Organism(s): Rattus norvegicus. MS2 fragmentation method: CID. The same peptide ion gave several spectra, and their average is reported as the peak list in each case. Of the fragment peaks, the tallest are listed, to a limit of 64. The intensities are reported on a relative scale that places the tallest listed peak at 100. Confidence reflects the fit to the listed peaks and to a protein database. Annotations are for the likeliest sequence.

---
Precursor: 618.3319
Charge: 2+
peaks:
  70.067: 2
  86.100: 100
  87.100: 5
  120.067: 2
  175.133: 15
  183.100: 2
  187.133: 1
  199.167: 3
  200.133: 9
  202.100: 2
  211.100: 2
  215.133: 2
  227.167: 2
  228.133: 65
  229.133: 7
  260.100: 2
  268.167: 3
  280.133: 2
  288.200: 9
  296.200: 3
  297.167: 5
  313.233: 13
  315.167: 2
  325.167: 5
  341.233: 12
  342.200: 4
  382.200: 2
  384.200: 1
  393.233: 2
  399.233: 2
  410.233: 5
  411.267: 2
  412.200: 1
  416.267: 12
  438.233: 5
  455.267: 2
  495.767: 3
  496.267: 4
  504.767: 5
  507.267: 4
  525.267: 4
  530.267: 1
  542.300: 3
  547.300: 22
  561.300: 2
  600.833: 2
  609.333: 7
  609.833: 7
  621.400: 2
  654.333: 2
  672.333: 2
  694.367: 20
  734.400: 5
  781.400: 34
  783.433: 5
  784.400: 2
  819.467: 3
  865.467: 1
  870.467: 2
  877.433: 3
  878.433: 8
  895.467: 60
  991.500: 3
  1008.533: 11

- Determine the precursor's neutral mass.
  The calculation (m/z − 1.00728) × 2 returns 1234.649 Da.

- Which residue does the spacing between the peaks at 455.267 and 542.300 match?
  The residue mass of serine (S) is 87.032, which matches the gap of 87.033.

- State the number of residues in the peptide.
  The peptide has 11 residues.

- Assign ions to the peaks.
  y2 288.200 | y3 416.267 | y4 547.300 | y5 694.367 | y6 781.400 | y7 895.467 | y8 1008.533 | y8++ 504.767 | y9++ 561.300 | b3 228.133 | b5 455.267 | b6 542.300 | y3-NH3 399.233 | y4-NH3 530.267 | y6-H2O++ 382.200 | y7-H2O 877.433 | y7-NH3 878.433 | y8-NH3 991.500 | y8-H2O++ 495.767 | y8-NH3++ 496.267 | b5-NH3 438.233 | b6-NH3 525.267 | b7-NH3 672.333 | a3 200.133 | precursor-H2O++ 609.333 | precursor-NH3++ 609.833 | LNS internal 315.167 | b3 isotope 229.133

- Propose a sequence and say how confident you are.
  1) GGLLNSFMQLR (high, 99%)

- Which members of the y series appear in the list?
  y2, y3, y4, y5, y6, y7, y8 and y9.

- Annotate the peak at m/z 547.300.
  It is y4 at m/z 547.300: the last 4 residues (MQLR), charge 1+.